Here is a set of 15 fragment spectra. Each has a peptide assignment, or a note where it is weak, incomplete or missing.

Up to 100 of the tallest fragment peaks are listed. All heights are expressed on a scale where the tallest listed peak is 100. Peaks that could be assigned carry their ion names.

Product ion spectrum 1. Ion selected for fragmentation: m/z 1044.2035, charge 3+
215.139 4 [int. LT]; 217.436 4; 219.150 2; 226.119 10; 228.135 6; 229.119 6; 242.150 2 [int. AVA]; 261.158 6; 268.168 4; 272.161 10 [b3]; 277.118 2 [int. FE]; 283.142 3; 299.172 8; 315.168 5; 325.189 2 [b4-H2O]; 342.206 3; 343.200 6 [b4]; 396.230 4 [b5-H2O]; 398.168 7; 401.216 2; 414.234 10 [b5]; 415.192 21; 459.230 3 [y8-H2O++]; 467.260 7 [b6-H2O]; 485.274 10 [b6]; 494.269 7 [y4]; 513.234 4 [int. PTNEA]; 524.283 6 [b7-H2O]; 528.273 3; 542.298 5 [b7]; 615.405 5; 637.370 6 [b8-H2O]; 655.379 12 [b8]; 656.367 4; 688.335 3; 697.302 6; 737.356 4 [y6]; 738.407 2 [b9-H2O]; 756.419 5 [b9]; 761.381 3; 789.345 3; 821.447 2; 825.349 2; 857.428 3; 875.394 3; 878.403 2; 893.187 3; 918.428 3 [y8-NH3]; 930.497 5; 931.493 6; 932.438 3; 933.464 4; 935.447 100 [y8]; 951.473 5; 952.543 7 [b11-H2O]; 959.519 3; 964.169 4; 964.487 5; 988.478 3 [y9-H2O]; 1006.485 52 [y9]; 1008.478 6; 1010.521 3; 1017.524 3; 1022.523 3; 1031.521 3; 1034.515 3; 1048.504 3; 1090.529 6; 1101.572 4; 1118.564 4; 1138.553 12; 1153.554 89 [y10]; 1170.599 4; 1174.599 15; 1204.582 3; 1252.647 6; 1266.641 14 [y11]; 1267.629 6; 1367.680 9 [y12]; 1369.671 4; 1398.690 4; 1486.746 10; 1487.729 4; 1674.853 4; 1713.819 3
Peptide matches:
* TAVAAAGLTTLLENQGSYTIFAPTNEAFEK picked at isotope +2	probable
Molecular formula: C140H218N34O47
Theoretical neutral mass: 3127.5714 Da
Matched intensity: 58%
Bond coverage: 14 of 29

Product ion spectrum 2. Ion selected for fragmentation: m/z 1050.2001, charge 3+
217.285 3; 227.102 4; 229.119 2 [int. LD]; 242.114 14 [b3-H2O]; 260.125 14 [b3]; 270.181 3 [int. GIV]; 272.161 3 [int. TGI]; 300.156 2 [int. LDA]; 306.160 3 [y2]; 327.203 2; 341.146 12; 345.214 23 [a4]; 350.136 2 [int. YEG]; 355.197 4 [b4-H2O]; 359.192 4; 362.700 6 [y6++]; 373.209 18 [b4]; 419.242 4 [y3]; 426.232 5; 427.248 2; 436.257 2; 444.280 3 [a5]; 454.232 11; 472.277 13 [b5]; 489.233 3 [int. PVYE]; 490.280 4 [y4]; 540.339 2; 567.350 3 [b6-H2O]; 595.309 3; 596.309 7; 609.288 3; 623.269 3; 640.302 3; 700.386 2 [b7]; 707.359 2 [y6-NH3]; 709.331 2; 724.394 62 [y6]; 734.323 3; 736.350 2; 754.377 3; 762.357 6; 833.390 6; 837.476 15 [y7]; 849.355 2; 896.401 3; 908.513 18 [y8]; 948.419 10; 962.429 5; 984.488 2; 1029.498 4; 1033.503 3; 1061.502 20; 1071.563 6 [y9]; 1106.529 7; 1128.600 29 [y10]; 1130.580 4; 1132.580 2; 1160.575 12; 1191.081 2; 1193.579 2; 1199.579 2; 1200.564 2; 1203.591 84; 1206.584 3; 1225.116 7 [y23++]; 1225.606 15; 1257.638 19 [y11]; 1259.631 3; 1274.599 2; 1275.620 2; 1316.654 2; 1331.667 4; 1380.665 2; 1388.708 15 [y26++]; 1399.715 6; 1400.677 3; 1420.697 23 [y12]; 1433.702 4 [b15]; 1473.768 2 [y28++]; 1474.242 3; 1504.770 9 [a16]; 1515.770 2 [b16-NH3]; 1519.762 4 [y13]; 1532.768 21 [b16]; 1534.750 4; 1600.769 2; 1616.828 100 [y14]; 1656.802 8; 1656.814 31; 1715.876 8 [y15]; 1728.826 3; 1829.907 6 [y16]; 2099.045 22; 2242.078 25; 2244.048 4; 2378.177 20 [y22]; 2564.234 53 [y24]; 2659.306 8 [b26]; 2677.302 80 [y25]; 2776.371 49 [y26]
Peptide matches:
* TTGIVLDAGD[Dehydrated]GVTHNVPVYEGYALPHAIMR	uncertain
* TTGIVLDAGDGVT[Dehydrated]HNVPVYEGYALPHAIMR	outside chance
Localization is not certain.

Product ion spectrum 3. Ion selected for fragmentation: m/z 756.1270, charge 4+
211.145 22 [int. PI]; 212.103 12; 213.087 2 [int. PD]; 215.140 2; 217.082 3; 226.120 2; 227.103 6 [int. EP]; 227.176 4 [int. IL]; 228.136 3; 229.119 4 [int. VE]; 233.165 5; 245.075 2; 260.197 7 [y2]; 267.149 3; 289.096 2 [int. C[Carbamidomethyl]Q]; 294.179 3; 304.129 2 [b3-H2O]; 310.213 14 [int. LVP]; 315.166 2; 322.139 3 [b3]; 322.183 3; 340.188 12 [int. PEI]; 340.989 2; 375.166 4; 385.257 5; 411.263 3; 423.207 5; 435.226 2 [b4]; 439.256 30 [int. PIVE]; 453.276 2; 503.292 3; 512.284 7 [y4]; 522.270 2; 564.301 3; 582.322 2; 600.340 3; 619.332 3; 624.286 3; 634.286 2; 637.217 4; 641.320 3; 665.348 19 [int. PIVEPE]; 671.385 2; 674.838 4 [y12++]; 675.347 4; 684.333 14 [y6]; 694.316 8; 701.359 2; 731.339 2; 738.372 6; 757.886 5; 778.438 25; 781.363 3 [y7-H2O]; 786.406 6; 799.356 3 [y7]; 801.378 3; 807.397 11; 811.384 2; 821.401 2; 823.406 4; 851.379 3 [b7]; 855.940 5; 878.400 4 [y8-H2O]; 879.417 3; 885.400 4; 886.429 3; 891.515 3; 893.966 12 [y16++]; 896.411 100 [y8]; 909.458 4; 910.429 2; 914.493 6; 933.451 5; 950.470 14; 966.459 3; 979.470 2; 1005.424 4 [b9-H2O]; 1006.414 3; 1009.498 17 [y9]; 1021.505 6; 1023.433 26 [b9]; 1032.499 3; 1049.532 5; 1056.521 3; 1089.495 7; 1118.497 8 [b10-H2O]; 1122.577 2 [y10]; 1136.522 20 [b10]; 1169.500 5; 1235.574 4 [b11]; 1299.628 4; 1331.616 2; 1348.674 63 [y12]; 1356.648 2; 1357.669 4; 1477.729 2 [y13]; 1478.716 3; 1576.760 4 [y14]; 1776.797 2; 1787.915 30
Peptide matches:
* YASIC[Carbamidomethyl]QQN[Deamidated]GLVPIVEPEILPDGDHDLK	probable
Molecular formula: C133H209N33O45S
Theoretical neutral mass: 3020.4801 Da
Matched intensity: 59%
Bond coverage: 16 of 26

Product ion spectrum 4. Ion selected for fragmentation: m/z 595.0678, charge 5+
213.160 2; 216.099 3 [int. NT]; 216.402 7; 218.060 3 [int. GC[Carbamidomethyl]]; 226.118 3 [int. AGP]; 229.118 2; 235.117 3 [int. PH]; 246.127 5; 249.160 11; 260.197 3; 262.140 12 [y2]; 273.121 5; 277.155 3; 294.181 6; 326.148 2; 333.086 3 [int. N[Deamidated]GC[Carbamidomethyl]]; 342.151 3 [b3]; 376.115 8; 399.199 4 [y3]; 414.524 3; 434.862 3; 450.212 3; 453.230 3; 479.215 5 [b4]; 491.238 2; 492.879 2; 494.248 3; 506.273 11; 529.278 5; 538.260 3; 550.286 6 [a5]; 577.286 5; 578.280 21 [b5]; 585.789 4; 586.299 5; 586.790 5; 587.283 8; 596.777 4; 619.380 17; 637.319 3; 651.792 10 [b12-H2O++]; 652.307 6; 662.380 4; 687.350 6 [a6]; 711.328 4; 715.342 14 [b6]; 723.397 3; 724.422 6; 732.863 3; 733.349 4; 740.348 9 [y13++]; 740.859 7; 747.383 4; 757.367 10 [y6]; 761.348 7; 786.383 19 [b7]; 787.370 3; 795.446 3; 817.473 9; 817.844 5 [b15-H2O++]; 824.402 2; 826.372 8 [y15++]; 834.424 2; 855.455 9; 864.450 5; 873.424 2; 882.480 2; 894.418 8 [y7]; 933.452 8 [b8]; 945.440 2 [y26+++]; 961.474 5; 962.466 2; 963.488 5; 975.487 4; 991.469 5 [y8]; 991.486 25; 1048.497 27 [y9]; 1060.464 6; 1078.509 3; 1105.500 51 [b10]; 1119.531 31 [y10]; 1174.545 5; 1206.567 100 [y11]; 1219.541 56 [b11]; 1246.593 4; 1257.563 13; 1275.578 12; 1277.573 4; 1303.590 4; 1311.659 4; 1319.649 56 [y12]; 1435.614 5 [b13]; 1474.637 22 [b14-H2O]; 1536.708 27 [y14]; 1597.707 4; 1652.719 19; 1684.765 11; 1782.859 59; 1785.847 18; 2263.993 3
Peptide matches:
* HGFHVHAFGDNTN[Deamidated]GC[Carbamidomethyl]ISAGPHFNPHDK	probable
Molecular formula: C130H179N41O39S
Theoretical neutral mass: 2970.3005 Da
Matched intensity: 55%
Bond coverage: 21 of 26

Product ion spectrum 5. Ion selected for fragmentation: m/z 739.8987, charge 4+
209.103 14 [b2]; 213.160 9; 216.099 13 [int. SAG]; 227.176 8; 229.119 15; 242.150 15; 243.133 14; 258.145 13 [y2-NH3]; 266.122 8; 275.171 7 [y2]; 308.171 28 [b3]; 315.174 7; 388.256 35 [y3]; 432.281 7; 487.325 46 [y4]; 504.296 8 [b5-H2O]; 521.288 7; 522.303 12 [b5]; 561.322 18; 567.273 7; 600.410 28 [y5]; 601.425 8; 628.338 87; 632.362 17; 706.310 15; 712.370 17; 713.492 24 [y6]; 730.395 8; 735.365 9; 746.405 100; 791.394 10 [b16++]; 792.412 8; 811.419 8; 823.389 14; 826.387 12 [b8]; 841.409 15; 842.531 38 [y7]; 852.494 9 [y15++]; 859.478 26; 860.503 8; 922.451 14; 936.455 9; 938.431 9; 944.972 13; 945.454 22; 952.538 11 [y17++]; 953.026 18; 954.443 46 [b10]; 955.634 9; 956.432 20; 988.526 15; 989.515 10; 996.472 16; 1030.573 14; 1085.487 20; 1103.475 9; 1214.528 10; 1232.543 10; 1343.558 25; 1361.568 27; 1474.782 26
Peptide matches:
* AHVTLGC[Carbamidomethyl]SAGVEAVQTGLDLLEILVLQK and a sodium ion in place of a proton (+21.982 Da), position not fixed by the fragments	probable

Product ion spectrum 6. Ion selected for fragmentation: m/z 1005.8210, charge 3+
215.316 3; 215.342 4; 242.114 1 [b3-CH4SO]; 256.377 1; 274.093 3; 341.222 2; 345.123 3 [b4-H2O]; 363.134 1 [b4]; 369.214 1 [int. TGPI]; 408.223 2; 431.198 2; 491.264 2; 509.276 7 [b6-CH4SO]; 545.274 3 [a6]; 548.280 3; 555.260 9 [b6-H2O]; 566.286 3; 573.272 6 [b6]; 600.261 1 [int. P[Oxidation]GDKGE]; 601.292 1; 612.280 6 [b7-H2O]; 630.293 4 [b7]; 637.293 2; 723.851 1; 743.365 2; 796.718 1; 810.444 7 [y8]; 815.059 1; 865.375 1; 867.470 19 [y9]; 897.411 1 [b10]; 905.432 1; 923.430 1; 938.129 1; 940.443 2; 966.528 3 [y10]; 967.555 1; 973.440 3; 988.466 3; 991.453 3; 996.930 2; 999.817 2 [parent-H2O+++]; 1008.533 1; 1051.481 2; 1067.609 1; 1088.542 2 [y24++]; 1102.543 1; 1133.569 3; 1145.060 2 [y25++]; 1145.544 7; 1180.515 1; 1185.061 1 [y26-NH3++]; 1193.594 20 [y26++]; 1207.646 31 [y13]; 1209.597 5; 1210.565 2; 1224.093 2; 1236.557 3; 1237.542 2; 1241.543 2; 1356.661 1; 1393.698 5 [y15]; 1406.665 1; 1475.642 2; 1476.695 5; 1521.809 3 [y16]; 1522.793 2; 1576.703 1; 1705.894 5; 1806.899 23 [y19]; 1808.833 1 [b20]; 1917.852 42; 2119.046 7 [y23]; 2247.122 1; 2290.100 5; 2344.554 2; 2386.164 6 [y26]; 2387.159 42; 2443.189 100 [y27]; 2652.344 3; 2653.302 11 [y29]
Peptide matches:
* GM[Oxidation]TGPIGPP[Oxidation]GPSGAP[Oxidation]GDKGEP[Oxidation]GAVGPP[Oxidation]GLTGPR	outside chance

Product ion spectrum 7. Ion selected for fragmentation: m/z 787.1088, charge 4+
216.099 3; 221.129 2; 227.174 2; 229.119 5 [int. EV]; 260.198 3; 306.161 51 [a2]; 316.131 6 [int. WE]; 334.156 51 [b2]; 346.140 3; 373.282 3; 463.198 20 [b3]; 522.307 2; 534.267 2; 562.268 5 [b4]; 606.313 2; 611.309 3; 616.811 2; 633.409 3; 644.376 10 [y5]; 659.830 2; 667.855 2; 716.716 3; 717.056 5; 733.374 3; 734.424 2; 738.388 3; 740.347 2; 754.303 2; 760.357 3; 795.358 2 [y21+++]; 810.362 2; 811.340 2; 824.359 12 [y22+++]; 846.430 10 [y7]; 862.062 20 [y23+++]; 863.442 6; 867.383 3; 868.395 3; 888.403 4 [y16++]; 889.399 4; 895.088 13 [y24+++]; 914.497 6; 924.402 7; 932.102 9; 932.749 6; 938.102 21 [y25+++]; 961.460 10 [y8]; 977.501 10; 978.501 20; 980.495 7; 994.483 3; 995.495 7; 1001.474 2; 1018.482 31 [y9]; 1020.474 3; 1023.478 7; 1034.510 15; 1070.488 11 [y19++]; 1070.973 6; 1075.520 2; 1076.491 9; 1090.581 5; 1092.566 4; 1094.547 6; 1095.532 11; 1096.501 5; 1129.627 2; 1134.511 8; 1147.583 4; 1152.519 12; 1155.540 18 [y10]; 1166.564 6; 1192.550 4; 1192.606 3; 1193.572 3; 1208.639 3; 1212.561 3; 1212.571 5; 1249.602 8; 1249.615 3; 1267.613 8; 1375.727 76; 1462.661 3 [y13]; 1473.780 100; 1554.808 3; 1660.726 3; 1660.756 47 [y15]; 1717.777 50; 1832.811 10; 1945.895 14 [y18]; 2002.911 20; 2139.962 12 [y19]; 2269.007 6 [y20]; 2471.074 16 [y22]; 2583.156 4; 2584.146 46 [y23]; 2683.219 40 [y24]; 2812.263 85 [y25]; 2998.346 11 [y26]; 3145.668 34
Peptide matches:
* FWEVISDEH[Carbamidomethyl]GIDPTGSYHGDSDLQLDR	uncertain
* FWEVISDEHGIDPTGSYH[Carbamidomethyl]GDSDLQLDR	outside chance
* FWEVISDEHGID[Carbamidomethyl]PTGSYHGDSDLQLDR	outside chance
Localization is not certain.

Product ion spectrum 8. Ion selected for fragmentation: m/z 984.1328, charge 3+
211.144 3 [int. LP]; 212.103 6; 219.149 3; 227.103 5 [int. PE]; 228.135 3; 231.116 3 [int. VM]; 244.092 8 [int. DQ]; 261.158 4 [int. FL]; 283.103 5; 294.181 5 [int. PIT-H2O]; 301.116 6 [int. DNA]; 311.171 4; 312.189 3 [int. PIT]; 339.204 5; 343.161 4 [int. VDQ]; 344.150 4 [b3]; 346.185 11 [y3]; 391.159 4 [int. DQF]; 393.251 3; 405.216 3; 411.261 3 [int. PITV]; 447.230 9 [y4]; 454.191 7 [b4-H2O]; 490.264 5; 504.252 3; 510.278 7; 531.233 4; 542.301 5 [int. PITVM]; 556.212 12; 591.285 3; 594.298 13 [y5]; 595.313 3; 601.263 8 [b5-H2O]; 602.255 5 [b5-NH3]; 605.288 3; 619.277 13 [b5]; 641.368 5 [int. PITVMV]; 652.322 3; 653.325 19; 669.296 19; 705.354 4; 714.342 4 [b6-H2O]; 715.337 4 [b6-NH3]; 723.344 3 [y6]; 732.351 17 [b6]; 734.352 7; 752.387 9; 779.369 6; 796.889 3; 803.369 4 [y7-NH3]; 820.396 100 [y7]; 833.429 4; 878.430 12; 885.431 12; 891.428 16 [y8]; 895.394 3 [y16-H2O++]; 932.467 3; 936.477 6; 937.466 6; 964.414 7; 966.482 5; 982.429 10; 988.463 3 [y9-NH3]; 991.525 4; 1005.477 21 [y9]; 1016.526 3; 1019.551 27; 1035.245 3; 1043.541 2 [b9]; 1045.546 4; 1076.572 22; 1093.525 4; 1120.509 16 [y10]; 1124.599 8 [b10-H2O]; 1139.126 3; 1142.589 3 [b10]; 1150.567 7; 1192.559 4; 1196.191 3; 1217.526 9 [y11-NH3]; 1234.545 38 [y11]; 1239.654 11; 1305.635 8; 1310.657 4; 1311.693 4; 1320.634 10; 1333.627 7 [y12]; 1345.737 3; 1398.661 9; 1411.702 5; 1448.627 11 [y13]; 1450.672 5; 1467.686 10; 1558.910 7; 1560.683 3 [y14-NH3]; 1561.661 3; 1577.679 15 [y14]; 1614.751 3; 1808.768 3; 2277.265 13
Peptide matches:
* EVDQFLPITVMVEDVNDNAPEFTGNR picked at isotope +1	secure
Molecular formula: C128H197N33O45S
Theoretical neutral mass: 2948.3862 Da
Matched intensity: 52%
Bond coverage: 17 of 25

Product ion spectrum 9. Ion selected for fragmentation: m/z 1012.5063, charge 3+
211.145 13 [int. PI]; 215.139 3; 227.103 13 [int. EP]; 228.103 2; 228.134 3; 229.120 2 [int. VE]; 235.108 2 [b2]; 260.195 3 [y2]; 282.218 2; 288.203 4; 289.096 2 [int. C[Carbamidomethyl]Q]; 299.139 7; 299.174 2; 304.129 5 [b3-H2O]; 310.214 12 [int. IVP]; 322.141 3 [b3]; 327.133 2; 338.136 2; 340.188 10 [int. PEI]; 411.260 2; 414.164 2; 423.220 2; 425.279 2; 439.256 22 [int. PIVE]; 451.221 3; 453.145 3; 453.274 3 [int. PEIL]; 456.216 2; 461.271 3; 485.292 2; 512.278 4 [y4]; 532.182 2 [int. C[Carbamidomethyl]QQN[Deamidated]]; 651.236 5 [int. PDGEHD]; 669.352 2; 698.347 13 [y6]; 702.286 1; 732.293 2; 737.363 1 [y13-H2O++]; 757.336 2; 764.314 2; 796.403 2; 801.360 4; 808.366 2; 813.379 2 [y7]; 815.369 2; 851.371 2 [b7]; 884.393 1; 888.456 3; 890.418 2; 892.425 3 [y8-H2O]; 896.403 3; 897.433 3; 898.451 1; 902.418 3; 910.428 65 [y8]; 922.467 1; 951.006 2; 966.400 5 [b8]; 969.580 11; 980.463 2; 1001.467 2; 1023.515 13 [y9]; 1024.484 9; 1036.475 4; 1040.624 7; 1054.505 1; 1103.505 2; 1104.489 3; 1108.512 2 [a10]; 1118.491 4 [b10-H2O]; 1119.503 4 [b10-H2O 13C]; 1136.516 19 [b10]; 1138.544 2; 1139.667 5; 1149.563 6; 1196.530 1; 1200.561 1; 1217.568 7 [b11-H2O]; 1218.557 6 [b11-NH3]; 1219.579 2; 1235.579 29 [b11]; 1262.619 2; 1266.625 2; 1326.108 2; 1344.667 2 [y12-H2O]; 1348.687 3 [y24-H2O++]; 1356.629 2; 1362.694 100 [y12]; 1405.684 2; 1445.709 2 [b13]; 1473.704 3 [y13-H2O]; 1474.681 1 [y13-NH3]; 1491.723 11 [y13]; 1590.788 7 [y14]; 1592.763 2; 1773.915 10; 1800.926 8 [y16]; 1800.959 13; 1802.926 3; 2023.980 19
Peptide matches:
* YASIC[Carbamidomethyl]QQN[Deamidated]GIVPIVEPEILPDGEHDLK	secure
Molecular formula: C134H211N33O45S
Theoretical neutral mass: 3034.4958 Da
Matched intensity: 67%
Bond coverage: 15 of 26

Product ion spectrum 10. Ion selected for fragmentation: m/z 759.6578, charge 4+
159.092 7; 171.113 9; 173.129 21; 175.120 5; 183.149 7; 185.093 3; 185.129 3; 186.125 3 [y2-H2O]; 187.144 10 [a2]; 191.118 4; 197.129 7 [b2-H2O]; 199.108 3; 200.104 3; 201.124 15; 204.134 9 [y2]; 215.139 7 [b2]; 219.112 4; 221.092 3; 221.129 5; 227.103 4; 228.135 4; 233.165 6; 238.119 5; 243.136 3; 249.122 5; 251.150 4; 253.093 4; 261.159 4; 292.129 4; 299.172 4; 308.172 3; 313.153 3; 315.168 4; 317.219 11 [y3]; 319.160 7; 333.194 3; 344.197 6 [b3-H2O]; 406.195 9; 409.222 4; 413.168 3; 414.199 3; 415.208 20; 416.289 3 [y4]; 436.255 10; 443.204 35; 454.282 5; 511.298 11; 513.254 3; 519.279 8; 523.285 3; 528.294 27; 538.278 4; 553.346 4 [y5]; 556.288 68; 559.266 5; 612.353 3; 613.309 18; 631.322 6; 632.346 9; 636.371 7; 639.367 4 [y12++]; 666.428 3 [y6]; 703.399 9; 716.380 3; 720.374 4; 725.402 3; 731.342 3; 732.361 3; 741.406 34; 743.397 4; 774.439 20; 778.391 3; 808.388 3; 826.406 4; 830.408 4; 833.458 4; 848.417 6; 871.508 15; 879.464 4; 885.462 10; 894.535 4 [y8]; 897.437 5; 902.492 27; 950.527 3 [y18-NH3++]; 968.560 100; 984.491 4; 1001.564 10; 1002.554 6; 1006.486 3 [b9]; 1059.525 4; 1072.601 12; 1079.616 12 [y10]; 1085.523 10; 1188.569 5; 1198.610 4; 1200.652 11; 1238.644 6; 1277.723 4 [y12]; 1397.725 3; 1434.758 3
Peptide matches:
* ITFAQC[Carbamidomethyl]GDLIRALGQNPTNAEVLHVLGK	probable
Molecular formula: C133H219N39O40S
Theoretical neutral mass: 3034.6022 Da
Matched intensity: 11%
Bond coverage: 10 of 27

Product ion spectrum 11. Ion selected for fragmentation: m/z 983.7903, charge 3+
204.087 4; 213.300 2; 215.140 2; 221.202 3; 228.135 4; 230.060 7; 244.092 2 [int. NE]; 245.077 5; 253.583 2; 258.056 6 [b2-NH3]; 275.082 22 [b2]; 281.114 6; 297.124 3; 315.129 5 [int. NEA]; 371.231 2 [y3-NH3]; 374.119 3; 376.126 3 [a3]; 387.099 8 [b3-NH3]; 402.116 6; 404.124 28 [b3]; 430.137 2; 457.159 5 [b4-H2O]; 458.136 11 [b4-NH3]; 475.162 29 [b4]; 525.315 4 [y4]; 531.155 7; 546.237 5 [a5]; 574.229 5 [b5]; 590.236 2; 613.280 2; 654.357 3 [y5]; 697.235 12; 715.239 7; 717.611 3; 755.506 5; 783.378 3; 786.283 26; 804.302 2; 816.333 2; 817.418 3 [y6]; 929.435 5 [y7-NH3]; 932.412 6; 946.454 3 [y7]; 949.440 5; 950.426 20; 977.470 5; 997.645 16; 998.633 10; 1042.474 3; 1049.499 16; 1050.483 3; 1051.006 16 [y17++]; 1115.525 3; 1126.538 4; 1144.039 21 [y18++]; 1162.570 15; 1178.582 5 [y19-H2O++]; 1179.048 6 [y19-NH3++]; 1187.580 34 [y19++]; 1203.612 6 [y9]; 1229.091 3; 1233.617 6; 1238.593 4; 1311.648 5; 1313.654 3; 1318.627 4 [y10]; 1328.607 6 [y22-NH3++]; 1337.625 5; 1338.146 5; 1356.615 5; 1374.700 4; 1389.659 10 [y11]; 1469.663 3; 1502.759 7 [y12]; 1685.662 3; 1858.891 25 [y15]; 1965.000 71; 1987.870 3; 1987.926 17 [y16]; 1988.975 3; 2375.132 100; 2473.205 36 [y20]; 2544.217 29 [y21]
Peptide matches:
* C[Carbamidomethyl]NEAVSWLENNQLADKEEYEHQLK picked at isotope +2	secure
Molecular formula: C126H191N35O45S
Theoretical neutral mass: 2946.3454 Da
Matched intensity: 45%
Bond coverage: 16 of 23

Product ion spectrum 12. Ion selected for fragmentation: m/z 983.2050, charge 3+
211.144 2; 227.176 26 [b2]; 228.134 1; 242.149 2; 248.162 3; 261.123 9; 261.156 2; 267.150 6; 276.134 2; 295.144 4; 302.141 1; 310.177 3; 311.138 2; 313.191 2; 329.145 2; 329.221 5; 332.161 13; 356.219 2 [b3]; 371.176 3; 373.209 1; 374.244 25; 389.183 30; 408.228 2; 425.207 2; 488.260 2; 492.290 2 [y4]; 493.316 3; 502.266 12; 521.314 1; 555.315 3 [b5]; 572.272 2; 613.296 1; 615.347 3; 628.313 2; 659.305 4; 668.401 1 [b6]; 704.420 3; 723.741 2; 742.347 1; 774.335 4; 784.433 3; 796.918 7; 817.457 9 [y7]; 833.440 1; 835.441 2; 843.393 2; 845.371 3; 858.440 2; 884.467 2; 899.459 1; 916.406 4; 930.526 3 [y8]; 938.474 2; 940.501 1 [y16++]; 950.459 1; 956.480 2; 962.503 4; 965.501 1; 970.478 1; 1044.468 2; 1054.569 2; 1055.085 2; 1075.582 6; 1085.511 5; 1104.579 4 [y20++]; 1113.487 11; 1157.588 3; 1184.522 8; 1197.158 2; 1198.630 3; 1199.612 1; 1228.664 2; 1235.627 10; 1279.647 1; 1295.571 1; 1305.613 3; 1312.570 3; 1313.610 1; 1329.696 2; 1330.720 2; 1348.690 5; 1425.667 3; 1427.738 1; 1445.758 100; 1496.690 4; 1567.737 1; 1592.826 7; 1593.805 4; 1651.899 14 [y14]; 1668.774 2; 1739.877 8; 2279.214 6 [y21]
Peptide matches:
* LLEAQIATGGIIDPITC[Carbamidomethyl]LHLPLDVAFR picked at isotope +1	probable
Molecular formula: C134H220N34O38S
Theoretical neutral mass: 2945.6049 Da
Matched intensity: 15%
Bond coverage: 10 of 26

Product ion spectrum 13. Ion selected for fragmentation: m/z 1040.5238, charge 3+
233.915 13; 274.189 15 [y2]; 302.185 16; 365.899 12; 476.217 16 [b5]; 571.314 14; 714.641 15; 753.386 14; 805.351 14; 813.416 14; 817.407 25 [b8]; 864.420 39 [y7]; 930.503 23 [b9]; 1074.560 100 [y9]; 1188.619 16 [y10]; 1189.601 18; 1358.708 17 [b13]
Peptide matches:
* AFADALEVIPM[Oxidation]ALAENSGLNPIQTMTEVR picked at isotope +2	uncertain
* AFADALEVIP[Oxidation]MALAENSGLNPIQTMTEVR picked at isotope +2	outside chance
* AFADALEVIPM[Oxidation]ALAENSGLN[Deamidated]PIQTMTEVR picked at isotope +1	outside chance
* AFADALEVIPM[Oxidation]ALAEN[Deamidated]SGLNPIQTMTEVR picked at isotope +1	outside chance

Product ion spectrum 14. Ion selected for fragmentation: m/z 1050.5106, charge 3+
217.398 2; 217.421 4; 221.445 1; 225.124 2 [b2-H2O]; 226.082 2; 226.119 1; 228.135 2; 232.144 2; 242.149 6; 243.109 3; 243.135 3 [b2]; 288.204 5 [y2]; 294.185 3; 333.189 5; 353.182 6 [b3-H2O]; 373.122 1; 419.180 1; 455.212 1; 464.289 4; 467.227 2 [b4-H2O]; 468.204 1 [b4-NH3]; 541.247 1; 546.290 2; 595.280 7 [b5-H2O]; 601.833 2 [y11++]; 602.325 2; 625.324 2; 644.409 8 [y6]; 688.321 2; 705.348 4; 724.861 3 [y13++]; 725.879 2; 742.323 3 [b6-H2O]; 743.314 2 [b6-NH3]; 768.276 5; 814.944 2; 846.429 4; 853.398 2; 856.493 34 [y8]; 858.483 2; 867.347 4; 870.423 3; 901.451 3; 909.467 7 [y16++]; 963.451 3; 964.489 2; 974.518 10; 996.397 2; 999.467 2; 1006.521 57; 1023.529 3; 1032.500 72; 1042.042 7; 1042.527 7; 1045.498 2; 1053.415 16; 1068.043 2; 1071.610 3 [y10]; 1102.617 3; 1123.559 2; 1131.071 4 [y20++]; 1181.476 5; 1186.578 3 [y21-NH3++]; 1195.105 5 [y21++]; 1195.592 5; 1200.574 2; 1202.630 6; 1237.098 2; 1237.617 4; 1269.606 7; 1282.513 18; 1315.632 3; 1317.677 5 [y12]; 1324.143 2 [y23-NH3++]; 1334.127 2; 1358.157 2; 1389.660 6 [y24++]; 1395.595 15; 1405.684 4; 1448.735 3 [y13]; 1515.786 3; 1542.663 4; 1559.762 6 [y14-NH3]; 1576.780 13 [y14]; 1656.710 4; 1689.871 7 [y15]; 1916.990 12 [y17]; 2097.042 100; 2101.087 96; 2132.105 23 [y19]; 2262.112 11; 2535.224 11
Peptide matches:
* ELQNQM[Oxidation]QESQVQIQMDMSKPDLTAALR picked at isotope +1	secure
Molecular formula: C129H218N38O47S3
Theoretical neutral mass: 3147.4999 Da
Matched intensity: 24%
Bond coverage: 16 of 26

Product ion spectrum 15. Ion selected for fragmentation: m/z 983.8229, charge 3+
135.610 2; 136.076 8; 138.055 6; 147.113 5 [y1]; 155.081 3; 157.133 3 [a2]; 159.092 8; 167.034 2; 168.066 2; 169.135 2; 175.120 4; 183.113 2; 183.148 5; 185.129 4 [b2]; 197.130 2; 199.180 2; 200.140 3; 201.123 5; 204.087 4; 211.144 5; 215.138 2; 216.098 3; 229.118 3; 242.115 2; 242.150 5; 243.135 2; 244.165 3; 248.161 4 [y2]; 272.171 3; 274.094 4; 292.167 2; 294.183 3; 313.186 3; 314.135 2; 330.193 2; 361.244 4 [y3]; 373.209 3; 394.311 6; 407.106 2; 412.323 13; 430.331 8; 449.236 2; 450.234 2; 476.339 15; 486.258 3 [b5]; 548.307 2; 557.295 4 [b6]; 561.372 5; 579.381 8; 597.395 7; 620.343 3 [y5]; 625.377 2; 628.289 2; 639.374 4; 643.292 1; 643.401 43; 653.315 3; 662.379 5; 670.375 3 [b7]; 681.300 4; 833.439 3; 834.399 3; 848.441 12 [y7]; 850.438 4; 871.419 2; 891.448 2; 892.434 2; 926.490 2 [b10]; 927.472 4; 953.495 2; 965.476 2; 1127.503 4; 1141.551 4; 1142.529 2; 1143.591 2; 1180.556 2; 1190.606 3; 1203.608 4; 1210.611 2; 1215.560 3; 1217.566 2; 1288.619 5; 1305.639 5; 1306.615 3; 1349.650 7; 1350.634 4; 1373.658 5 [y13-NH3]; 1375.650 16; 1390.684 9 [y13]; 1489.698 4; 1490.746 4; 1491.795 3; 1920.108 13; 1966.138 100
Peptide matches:
* ALVSDAIQAGIMC[Carbamidomethyl]DLGSGNNIDLC[Carbamidomethyl]VITK picked at isotope +1	probable
Molecular formula: C123H210N34O43S3
Theoretical neutral mass: 2947.4453 Da
Matched intensity: 12%
Bond coverage: 11 of 27

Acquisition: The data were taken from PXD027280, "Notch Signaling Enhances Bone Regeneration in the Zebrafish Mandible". Taxonomy: Danio rerio. The study asks how Notch signaling affects bone regeneration after mandibular injury in zebrafish, using pharmacological Notch inhibition and conditional transgenic Notch stimulation. Proteomics of the regenerating mandible tissue was used to examine how Notch shapes the metabolic landscape of the callus. Homogenized mandible tissue protein (200 µg) digested by FASP with LysC and trypsin, C18 desalted; nanoUPLC 180 min reversed-phase gradient on Q Exactive HF, positive ESI, Top15 data-dependent HCD. The sample was digested using trypsin. Spectra were acquired on Q Exactive HF. Note that fragments of known charge are reported as if singly charged.